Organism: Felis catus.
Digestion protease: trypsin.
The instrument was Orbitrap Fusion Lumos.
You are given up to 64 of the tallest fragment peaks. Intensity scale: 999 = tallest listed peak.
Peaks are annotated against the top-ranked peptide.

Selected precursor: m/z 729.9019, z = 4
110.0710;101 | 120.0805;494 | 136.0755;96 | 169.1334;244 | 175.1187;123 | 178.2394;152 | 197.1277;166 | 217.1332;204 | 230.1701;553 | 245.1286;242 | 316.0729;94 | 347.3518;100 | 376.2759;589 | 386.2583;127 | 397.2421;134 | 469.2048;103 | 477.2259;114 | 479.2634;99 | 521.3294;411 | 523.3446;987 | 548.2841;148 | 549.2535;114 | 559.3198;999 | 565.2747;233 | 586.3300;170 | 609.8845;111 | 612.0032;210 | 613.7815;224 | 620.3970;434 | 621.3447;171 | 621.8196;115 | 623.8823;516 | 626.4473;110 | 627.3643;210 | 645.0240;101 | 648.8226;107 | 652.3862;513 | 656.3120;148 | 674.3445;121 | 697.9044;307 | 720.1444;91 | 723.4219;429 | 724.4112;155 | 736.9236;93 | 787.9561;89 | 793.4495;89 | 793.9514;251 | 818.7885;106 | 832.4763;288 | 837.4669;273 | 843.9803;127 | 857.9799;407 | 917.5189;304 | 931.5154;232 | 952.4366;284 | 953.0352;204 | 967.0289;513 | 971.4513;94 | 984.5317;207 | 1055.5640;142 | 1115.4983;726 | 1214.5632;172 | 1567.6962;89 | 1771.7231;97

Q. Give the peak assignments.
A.
120.0805	imm. F
136.0755	imm. Y
169.1334	VP-CO internal
197.1277	VP internal
230.1701	whole tag
376.2759	y(1)
469.2048	PENQ internal
521.3294	b(2)
523.3446	y(2)
620.3970	b(3)
621.3447	b(12)³⁺
623.8823	b(7)²⁺
627.3643	PDGK(tmt) internal
645.0240	b(13)³⁺
652.3862	y(3)
723.4219	y(4)
736.9236	b(9)²⁺
793.9514	b(10)²⁺
832.4763	b(5)
837.4669	y(5)
857.9799	b(11)²⁺
931.5154	b(12)²⁺
967.0289	b(13)²⁺
984.5317	y(6)
1055.5640	y(7)

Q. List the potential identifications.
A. YK(tmt)VPDGK(tmt)PENQFAFNAEFK(tmt) - very high, 98%

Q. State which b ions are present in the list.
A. b2, b3, b5, b7, b9, b10, b11, b12 and b13.

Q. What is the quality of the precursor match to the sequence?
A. The theoretical value, m/z 729.9020, yields a relative error of -0.2 ppm.